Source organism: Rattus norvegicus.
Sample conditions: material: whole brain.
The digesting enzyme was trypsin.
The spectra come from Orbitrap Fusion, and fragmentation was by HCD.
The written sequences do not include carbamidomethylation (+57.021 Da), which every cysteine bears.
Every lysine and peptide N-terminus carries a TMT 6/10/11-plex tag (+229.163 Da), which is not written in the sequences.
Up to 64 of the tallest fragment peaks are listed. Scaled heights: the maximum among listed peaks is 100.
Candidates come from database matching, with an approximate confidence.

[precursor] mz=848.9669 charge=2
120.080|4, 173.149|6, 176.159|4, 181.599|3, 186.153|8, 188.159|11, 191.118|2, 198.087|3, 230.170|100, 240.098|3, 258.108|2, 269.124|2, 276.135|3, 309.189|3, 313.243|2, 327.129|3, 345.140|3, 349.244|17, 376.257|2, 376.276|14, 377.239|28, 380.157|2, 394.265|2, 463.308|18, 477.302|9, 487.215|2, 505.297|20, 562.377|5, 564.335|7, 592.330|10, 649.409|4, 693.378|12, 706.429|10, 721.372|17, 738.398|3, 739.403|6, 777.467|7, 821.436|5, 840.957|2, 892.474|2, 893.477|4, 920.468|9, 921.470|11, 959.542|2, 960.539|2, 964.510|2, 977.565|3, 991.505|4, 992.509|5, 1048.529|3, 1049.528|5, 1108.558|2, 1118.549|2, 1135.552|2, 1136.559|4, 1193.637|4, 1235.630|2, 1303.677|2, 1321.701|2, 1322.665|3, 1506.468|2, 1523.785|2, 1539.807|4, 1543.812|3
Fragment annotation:
ion	m/z
y1	376.28
y2	463.31
y3	562.38
y4	649.41
y5	706.43
y6	777.47
b1	377.24
b2	505.30
b3	592.33
b4	721.37
b6	920.47
b7	991.51
b8	1048.53
b9	1135.55
y8-NH3	959.54
y11-NH3	1303.68
a1	349.24
a2	477.30
a3	564.34
a4	693.38
a6	892.47
int(EQ-H2O)	240.10
int(EQ)	258.11
int(QSE-H2O)	327.13
int(QSE)	345.14
imm(F)	120.08
intact tag	230.17
y8-NH3 iso1	960.54
Peptide call: FQSEQAAGSVSK
Confidence: secure, 99%
Formula: C68[13C]8H123N17[15N]2O24
Precursor mass error: -0.3 ppm
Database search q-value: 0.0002
Observed mass: 1695.919 Da
Stretches of unproven order: Q5-A6